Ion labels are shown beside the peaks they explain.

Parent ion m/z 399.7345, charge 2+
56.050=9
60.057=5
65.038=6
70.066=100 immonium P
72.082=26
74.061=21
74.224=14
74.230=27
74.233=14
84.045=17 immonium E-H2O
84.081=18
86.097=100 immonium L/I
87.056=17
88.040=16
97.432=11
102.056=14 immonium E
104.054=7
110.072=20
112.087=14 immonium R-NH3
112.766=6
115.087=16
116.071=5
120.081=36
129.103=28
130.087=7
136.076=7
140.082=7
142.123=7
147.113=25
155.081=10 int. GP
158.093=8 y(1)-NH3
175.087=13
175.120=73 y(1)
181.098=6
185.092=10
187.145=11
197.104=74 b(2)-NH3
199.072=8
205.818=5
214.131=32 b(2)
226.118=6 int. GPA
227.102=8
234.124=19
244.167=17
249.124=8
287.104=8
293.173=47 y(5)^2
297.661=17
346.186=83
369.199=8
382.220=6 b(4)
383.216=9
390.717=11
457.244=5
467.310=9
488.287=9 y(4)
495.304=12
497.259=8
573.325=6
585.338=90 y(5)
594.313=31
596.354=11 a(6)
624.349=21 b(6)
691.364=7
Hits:
1. RGPAELR	60%
2. GRPAELR	5%
Neutral mass: 797.454 Da

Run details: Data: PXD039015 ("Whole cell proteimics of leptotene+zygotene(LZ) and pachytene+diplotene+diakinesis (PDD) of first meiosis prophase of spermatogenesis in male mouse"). Source organism: Mus musculus. Cleavage enzyme: trypsin. The measurements used Q Exactive Plus as the mass spectrometer and HCD for fragmentation.